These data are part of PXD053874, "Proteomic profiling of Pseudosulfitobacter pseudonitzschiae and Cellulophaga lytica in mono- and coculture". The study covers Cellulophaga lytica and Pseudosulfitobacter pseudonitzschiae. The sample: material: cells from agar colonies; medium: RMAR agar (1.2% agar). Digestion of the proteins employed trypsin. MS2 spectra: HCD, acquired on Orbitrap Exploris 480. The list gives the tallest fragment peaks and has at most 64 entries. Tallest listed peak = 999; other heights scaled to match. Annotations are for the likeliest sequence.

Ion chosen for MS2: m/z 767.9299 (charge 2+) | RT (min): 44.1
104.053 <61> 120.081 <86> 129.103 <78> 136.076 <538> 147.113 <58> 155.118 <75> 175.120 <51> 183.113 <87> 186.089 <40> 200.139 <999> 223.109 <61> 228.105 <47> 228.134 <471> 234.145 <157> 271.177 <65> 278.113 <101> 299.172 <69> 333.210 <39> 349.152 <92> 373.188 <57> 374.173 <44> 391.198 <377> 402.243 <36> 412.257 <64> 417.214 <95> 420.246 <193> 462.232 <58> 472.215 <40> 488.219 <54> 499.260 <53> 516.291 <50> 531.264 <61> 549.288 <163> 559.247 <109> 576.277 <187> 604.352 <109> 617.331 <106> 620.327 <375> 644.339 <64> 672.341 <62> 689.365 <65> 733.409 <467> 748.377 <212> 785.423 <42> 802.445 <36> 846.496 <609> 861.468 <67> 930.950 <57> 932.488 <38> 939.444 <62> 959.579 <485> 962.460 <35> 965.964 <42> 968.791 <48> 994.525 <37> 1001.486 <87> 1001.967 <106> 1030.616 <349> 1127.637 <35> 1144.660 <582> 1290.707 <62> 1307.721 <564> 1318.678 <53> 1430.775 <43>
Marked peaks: 129.103: y(1)-H2O, 136.076: immonium Y, 147.113: y(1), 186.089: NA internal, 200.139: a(2), 228.134: b(2), 234.145: y(2), 278.113: YN internal, 299.172: NAL internal, 333.210: y(3), 349.152: YNA internal, 373.188: b(3)-H2O, 374.173: b(3)-NH3, 391.198: b(3), 412.257: NALL internal, 420.246: y(4), 462.232: LYNA internal, 488.219: b(4)-NH3, 549.288: y(5), 559.247: b(5)-NH3, 576.277: b(5), 620.327: y(6), 672.341: b(6)-NH3, 689.365: b(6), 733.409: y(7), 785.423: b(7)-NH3, 802.445: b(7), 846.496: y(8), 959.579: y(9), 1030.616: y(10), 1127.637: y(11)-NH3, 1144.660: y(11), 1290.707: y(12)-NH3, 1307.721: y(12)
Candidate sequences: {"NLYNALLLAESVSK": "near certain"}
PTMs: none; Formula: C69H115N17O22; Monoisotopic mass: 1533.8403 Da; Precursor mass error: +3.2 ppm; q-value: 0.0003; Source protein: Peptidase S8 and S53 subtilisin kexin sedolisin (Celly_1303, F0RH90); Position in protein: 528-541; Peptide ends: one end was not made by the enzyme